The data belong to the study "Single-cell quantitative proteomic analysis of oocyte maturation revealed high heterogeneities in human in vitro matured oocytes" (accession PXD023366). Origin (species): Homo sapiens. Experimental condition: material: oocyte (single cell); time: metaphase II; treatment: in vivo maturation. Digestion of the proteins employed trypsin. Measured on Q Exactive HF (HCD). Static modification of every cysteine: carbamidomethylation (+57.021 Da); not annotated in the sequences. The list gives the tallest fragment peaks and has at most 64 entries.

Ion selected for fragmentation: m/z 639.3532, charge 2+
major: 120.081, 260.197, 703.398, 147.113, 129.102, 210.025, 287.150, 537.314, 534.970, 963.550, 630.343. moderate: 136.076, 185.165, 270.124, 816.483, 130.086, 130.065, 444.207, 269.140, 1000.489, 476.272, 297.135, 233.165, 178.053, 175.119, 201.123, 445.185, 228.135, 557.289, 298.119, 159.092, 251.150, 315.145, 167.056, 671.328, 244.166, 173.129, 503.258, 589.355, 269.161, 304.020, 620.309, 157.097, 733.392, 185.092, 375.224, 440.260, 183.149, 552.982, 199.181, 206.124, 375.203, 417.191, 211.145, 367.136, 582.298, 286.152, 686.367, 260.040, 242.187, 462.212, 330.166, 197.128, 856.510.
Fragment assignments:
147.113  y1 +K
260.197  y2 +I
375.224  y3 +D
476.272  y4 +T
589.355  y5 +I
703.398  y6 +N
816.483  y7 +I
963.550  y8 +F
315.145  b2 +QW
462.212  b3 +F
129.102  y1-H2O
130.086  y1-NH3
242.187  y2-H2O
686.367  y6-NH3
297.135  b2-H2O
298.119  b2-NH3
444.207  b3-H2O
445.185  b3-NH3
557.289  b4-H2O
671.328  b5-H2O
1000.489  b8-H2O
287.150  a2
630.343  precursor-H2O^2
228.135  internal IN
330.166  internal ITD
375.203  internal FIN
120.081  F immonium
159.092  W immonium
Matches:
* QWFINITDIK - probable
Chemical formula: C61H92N14O16
Precursor mass error: +8.0 ppm
Matched intensity: 57%
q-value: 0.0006
From protein: Isoleucine--tRNA ligase, mitochondrial (IARS2, Q9NSE4)
Organism: Homo sapiens
Precursor neutral mass: 1276.692 Da
Order not fixed by the main ion series: Q1-W2